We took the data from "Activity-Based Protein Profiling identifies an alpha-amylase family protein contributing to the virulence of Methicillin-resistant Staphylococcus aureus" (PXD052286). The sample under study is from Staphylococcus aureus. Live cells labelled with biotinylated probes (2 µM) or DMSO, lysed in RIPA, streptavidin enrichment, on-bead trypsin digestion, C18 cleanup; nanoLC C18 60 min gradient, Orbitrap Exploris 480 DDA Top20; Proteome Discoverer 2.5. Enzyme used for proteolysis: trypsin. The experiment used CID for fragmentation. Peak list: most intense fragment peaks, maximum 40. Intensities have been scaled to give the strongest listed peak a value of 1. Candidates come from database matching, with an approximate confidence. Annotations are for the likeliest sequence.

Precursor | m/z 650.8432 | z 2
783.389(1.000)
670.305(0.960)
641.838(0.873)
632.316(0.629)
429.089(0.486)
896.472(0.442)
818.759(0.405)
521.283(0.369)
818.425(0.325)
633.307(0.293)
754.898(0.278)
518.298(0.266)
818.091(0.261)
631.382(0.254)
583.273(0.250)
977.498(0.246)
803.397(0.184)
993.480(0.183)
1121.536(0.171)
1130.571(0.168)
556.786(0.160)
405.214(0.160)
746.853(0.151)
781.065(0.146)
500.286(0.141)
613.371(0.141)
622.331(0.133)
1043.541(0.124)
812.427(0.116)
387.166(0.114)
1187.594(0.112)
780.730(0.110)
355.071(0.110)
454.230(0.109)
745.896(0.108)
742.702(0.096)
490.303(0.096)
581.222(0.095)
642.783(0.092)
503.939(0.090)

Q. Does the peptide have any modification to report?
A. Negative.

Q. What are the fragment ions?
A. 405.214 b4; 454.230 y4; 490.303 a5; 500.286 b5-H2O; 518.298 b5; 556.786 y10-H2O++; 583.273 y5; 613.371 b6-H2O; 631.382 b6; 641.838 parent-H2O++; 670.305 y6; 783.389 y7; 896.472 y8; 1043.541 y9; 1130.571 y10; 1187.594 y11

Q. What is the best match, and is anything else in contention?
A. IGSFLLSESGYK
P(correct): 0.99

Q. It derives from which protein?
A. Conserved virulence factor B (cvfB, Q99U93), residues 172 to 183.

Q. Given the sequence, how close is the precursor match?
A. By calculation the m/z is 650.8428, which means an error of +0.6 ppm.

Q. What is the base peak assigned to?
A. The ion at m/z 783.389 is y7, corresponding to the last 7 residues (LSESGYK), charge 1+.